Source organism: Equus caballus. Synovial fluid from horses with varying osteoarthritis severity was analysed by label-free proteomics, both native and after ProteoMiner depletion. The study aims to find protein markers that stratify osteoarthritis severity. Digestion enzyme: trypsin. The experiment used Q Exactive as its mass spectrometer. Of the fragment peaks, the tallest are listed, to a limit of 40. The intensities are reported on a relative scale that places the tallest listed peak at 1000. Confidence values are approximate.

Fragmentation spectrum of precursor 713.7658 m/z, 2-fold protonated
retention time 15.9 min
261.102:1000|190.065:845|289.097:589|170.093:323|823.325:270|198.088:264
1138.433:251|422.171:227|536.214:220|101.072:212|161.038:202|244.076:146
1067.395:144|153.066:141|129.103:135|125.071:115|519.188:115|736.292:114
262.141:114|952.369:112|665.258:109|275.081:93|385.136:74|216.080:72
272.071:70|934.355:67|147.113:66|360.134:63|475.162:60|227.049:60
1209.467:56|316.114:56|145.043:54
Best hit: (cam)-C(cam)AADESAENC(cam)DK
Assignment confidence: 75%
Not ruled out: none of these - 25%
Precursor neutral mass: 1425.517 Da
Peak assignments:
261.102:1000 <a2>|190.065:845 <a1>|289.097:589 <b2>|170.093:323 <none>|823.325:270 <y7>|198.088:264 <none>
1138.433:251 <y10>|422.171:227 <y3>|536.214:220 <y4>|101.072:212 <none>|161.038:202 <none>|244.076:146 <none>
1067.395:144 <y9>|153.066:141 <none>|129.103:135 <y1-H2O>|125.071:115 <none>|519.188:115 <y4-NH3>|736.292:114 <y6>
262.141:114 <y2>|952.369:112 <y8>|665.258:109 <y5>|275.081:93 <NC(cam) internal>|385.136:74 <none>|216.080:72 <none>
272.071:70 <none>|934.355:67 <y8-H2O>|147.113:66 <y1>|360.134:63 <b3>|475.162:60 <b4>|227.049:60 <none>
1209.467:56 <y11>|316.114:56 <ADE internal>|145.043:54 <none>